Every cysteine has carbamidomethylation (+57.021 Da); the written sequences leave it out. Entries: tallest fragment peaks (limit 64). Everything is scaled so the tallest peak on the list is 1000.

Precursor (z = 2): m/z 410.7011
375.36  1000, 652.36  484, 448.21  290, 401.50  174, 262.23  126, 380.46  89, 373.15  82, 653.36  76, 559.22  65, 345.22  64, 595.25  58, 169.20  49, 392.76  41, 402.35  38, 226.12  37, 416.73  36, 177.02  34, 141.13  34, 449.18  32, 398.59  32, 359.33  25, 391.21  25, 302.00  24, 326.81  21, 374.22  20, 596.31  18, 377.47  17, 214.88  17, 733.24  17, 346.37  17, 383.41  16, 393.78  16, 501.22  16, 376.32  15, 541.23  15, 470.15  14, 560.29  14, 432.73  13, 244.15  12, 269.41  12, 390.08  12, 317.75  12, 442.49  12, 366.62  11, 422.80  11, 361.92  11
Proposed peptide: APGFGESR - confident
Calculated monoisotopic mass: 819.3875 Da
Backbone bonds with an ion: 6 of 7
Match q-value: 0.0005
Taxon: Oryza sativa
Measured neutral mass: 819.388 Da
Order not shown by the fragments: S7-R8
Interpreted peaks: 375.36 (y(7)^2), 652.36 (y(6)), 448.21 (y(4)), 401.50 (precursor-H2O^2), 262.23 (y(2)), 373.15 (b(4)), 653.36 (y(6) isotope), 559.22 (b(6)), 345.22 (a(4)), 595.25 (y(5)), 169.20 (b(2)), 226.12 (b(3)), 141.13 (a(2)), 449.18 (y(4) isotope), 391.21 (y(3)), 326.81 (y(6)^2), 596.31 (y(5) isotope), 560.29 (b(6) isotope)

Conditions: Sampled organism(s): Oryza sativa. Experimental condition: material: undifferentiated cultured cells; extract: tryptic digest; fraction: SCX fraction 2. Digested with trypsin. These spectra were measured on LTQ Orbitrap. Fragment tolerance: 0.5 m/z.